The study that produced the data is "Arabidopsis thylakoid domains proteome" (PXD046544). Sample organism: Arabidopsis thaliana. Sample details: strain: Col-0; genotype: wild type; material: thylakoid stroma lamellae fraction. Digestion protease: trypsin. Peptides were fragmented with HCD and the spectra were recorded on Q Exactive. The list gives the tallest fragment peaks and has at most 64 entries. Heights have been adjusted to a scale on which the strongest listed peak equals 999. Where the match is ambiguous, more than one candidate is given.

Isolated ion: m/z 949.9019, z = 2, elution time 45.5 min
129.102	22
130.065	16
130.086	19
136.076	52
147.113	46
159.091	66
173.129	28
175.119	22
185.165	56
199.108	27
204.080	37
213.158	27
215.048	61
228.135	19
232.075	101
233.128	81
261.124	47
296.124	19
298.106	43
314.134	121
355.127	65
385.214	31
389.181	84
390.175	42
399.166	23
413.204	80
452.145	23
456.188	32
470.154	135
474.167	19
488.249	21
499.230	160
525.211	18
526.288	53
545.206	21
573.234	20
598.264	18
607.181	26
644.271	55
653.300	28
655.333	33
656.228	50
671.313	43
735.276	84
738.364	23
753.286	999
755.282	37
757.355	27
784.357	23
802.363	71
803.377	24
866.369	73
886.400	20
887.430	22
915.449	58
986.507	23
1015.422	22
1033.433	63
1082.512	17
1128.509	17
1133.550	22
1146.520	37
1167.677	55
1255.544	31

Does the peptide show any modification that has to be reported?
Yes. On the peptide: carbamidomethylation on C2, oxidation on M9 and trioxidation on C15.

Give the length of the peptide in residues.
Length: 16 residues.

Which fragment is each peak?
129.102 [y1-H2O], 130.086 [y1-NH3], 147.113 [y1], 159.091 [immonium W], 185.165 [int(VL-CO)], 199.108 [int(PT)], 204.080 [a2], 213.158 [int(VL)], 232.075 [b2], 296.124 [int(PTD-H2O)], 298.106 [y2], 314.134 [int(PTD)], 355.127 [y3], 399.166 [int(PWD)], 413.204 [int(PTDV)], 452.145 [y4-H2O], 456.188 [int(PWDG)], 470.154 [y4], 474.167 [int(C[Carbamidomethyl]PTD)], 526.288 [int(PTDVL)], 545.206 [b5], 607.181 [int(PWDGC[Trioxidation])], 644.271 [b6], 655.333 [int(PTDVLE)], 656.228 [y5], 735.276 [y6-H2O], 753.286 [y6], 757.355 [b7], 866.369 [y7], 886.400 [b8], 1015.422 [b9-H2O], 1033.433 [b9], 1082.512 [b10-CH4SO], 1128.509 [b10-H2O], 1146.520 [b10], 1255.544 [y10]

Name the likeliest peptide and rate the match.
1. AC[Carbamidomethyl]PTDVLEM[Oxidation]IPWDGC[Trioxidation]K [0.90]

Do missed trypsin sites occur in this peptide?
There are none.

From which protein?
Photosystem I iron-sulfur center (psaC, P62090), residues 20 to 35.

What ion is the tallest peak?
The m/z 753.286 peak is y6, meaning the last 6 residues (PWDGCK), charge 1+.

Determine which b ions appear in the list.
b2, b5, b6, b7, b8, b9 and b10.